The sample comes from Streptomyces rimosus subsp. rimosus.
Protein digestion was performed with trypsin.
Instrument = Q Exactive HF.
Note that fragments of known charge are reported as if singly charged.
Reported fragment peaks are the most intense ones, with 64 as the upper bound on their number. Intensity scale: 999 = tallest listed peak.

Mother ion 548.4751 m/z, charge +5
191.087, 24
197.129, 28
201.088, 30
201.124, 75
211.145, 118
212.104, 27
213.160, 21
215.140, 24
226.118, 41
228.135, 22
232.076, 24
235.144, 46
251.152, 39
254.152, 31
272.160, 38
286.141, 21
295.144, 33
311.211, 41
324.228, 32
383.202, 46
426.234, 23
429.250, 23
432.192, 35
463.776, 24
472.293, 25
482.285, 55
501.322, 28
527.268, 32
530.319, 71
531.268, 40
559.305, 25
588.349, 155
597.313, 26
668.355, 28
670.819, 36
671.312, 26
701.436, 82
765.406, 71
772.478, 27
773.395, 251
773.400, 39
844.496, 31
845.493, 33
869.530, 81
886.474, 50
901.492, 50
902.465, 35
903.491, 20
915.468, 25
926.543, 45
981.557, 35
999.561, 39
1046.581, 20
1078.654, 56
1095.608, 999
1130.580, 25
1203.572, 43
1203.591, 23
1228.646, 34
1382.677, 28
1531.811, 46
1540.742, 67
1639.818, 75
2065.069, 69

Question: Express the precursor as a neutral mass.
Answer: 2737.339 Da, found by subtracting 1.00728 from the m/z and multiplying the difference by 5.

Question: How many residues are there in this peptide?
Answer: The peptide has 25 residues.

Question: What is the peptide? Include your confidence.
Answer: TVAC[Carbamidomethyl]LEPGGTLVTVHWDHPADGHLR
How sure: very high, 99%
Not ruled out: none in contention

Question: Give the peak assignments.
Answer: 201.124: b2, 212.104: PGG internal, 254.152: b3-H2O, 272.160: b3, 383.202: y7++, 426.234: PGGTL internal, 432.192: b4, 482.285: y4, 527.268: b5-H2O, 597.313: y5, 668.355: y6, 670.819: y11++, 765.406: y7, 902.465: y8, 1203.572: y10, 1540.742: y13, 1639.818: y14, 2065.069: y19